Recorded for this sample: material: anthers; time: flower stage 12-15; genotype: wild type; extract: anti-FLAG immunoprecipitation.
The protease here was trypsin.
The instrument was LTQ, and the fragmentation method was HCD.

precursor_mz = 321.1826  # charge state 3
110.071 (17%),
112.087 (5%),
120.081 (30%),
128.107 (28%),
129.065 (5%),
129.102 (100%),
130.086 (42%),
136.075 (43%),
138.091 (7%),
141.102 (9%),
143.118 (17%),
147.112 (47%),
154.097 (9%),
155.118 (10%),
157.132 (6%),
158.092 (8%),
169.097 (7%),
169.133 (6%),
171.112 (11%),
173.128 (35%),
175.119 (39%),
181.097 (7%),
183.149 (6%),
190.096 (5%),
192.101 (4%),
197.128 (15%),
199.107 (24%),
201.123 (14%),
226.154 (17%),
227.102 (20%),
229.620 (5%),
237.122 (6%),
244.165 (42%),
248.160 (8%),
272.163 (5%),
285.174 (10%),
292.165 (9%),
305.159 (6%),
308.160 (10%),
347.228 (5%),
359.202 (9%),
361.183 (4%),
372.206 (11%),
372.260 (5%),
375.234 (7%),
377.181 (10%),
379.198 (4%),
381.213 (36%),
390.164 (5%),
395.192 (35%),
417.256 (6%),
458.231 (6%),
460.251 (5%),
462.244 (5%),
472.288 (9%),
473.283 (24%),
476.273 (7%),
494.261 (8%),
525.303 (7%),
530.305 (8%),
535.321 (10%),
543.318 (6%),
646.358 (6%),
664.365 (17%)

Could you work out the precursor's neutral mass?
With 1.00728 as the proton mass, (m/z − 1.00728) × 3 = 960.526 Da.

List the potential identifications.
VTPEYKPK (confident)

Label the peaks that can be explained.
y1-18 = 129.10 | y1-17 = 130.09 | imm Y = 136.08 | y1 = 147.11 | a2 = 173.13 | b2 = 201.12 | y2-18 = 226.15 | y2 = 244.17 | y6-18(2+) = 372.21 | y3 = 372.26 | y6(2+) = 381.21 | int(PEY) = 390.16 | y4 = 535.32 | y5-18 = 646.36 | y5 = 664.37

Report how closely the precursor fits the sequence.
Theory gives m/z 321.1833; the error is then -2.1 ppm.

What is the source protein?
ATP synthase subunit d, mitochondrial (At3g52300, Q9FT52), residues 95 to 102 (shared; other genes: 1).

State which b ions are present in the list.
b2.

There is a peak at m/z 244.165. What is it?
That's y2 at m/z 244.165, in other words the last 2 residues (PK), charge 1+.